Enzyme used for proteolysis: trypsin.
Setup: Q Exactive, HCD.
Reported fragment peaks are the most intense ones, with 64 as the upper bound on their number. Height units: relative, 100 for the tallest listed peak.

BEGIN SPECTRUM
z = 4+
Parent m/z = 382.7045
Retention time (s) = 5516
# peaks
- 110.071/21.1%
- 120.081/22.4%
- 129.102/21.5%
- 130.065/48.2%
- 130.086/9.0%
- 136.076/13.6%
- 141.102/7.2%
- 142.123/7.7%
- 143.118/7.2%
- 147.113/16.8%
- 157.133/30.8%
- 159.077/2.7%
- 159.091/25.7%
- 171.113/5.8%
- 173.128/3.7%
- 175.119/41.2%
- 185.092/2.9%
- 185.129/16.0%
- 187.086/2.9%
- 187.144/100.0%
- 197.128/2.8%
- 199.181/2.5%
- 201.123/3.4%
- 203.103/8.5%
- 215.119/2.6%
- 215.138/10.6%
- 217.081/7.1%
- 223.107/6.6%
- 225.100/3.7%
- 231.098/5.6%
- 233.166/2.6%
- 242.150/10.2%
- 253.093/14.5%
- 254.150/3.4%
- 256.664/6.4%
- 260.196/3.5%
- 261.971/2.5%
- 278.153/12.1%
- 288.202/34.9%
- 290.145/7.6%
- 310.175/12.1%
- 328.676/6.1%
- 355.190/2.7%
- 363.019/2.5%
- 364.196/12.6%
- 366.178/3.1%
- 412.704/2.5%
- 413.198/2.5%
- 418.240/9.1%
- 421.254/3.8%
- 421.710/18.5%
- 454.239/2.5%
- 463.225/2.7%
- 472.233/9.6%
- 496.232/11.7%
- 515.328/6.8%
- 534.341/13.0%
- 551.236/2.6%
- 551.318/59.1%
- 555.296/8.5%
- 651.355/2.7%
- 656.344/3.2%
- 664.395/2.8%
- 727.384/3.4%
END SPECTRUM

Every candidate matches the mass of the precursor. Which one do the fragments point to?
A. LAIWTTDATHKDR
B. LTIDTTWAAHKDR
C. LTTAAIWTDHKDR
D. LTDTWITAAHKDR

Option A.

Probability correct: 0.99
Annotation:
110.071 → immonium H
157.133 → a2
159.091 → immonium W
175.119 → y1
185.129 → b2
278.153 → y4++
290.145 → y2
328.676 → y5++
355.190 → y6-H2O++
364.196 → y6++
412.704 → y7-H2O++
413.198 → y7-NH3++
418.240 → y3
421.710 → y7++
463.225 → y8-H2O++
472.233 → y8++
555.296 → y4
656.344 → y5
727.384 → y6